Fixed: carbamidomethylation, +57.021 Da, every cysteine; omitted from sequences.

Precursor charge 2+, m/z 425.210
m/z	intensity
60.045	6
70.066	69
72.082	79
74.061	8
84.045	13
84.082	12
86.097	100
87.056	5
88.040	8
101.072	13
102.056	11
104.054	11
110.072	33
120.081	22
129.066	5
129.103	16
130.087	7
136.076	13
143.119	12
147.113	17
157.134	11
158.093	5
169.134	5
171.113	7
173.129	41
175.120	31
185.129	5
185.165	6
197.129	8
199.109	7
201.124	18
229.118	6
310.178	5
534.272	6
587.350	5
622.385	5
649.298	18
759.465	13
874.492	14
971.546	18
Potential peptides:
- SIDLMDR | more likely than not
Neutral mass: 848.405 Da
Annotated peaks:
m/z 86.097: imm. L/I
m/z 173.129: a(2)
m/z 175.120: y(1)
m/z 201.124: b(2)
m/z 649.298: y(5)
m/z 104.054: imm. M
m/z 88.040: imm. D
m/z 534.272: y(4)
m/z 60.045: a(1)
m/z 158.093: y(1)-NH3

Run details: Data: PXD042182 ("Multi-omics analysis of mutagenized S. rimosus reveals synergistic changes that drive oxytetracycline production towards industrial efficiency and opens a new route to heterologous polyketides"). The origin of the sample is Streptomyces rimosus subsp. rimosus. Sample details: material: cells. The digesting enzyme was trypsin. Measurements were performed with Q Exactive HF as the instrument. Charge deconvolution was applied to those fragments whose charge was readable.